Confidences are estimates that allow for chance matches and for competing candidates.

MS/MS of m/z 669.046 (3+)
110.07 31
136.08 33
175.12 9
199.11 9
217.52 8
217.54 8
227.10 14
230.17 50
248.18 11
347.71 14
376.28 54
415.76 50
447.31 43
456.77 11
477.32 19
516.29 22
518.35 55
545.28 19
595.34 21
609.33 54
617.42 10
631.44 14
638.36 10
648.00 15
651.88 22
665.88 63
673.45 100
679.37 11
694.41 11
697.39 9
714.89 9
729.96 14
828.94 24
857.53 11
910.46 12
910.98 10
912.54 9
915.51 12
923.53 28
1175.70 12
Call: [+229.1629]-YAIHC[+57.0215]IHAIFSSK[+229.1629]
Conf.: low
Explained peaks: 110.07 imm(H), 136.08 imm(Y), 230.17 tag ion, 376.28 y1, 697.39 y4, 714.89 y10^2
Probably co-isolated: [+229.1629]-VHLDIQVGEHANNYPEIAAK[+229.1629], 4+, precursor 669.87. Ions: 447.31 y2, 518.35 y3, 631.44 y4, 694.41 b4, 857.53 y6

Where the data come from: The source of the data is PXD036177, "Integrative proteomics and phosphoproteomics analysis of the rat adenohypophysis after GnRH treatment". Organism(s): Rattus norvegicus. Sample conditions: material: adenohypophysis; multiplexed conditions: negative control and GnRH (gonadorelin) treated. Enzymatic digestion was performed using trypsin. Setup: Q Exactive HF, HCD.